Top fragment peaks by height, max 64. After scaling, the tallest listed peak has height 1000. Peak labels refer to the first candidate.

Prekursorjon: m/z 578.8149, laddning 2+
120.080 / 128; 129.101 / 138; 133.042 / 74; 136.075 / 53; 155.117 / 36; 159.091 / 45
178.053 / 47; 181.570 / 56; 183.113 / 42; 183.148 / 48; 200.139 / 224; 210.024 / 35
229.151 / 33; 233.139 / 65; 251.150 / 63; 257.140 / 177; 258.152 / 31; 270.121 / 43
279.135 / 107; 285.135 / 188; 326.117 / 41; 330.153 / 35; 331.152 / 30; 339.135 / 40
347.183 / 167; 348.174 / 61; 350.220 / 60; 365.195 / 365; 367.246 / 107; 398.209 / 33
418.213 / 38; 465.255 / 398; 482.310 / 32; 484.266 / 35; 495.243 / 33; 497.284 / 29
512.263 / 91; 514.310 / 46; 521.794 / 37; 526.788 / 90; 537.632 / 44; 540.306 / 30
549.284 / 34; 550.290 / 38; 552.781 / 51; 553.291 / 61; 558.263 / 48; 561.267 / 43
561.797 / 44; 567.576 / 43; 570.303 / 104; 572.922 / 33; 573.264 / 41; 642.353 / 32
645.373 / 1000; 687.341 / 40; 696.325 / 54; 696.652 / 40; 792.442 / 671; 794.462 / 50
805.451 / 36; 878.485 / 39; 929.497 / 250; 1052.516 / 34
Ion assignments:
279.14,y(2)+ +PY
645.37,y(5)+ +PLR
792.44,y(6)+ +F
929.50,y(7)+ +H
465.26,y(7)++
521.79,y(8)++ +L
365.20,b(3)+ +NLH
512.26,b(4)+ +F
418.21,y(3)-NH3+
347.18,b(3)-H2O+
200.14,a(2)+
484.27,a(4)+
570.30,prec-NH3++
251.15,internal LH
257.14,internal HF-CO
285.14,internal HF
367.25,internal PLR
120.08,imm F
136.08,imm Y
Potential peptides: {"NLHFPLRPY": 0.99}
Modifications: none
Chemical formula: C56H81N15O12
Precursor error: -3.2 ppm
Share of listed intensity explained: 67%
Protein match: Opiorphin prepropeptide (OPRPN, Q99935)
Location: 104-112
Protein's organism: Homo sapiens
Measured neutral mass: 1155.615 Da
Stretches of unproven order: P5-R7, P8-Y9

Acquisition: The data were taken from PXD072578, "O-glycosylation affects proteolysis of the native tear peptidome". Sampled organism(s): Homo sapiens. Recorded for this sample: material: tear fluid; extract: endogenous peptides (10 kDa filtrate). No protease step here; the peptides were measured undigested. Fragmentation: HCD; instrument: Orbitrap Eclipse.